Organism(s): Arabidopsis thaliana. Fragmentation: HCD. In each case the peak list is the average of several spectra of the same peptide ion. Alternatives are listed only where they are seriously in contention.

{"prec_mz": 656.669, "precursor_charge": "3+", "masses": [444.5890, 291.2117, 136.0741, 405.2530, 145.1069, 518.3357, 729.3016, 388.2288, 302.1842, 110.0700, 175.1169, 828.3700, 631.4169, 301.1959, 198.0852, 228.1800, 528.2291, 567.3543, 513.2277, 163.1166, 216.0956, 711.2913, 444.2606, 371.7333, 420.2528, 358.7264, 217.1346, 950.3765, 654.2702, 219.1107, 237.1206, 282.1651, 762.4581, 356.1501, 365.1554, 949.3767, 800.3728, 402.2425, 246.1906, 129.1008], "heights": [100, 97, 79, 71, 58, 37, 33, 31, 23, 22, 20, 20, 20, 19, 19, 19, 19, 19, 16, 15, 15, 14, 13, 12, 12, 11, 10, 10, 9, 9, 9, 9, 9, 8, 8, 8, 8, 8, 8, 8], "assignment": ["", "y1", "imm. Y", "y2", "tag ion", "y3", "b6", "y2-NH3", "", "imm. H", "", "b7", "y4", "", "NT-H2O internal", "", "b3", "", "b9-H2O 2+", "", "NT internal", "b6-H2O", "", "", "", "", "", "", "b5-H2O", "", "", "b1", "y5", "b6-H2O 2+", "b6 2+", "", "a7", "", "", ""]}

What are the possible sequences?
1. (itraq4)-HMDGSGVNTYMLINK(itraq4) (prob. 99%)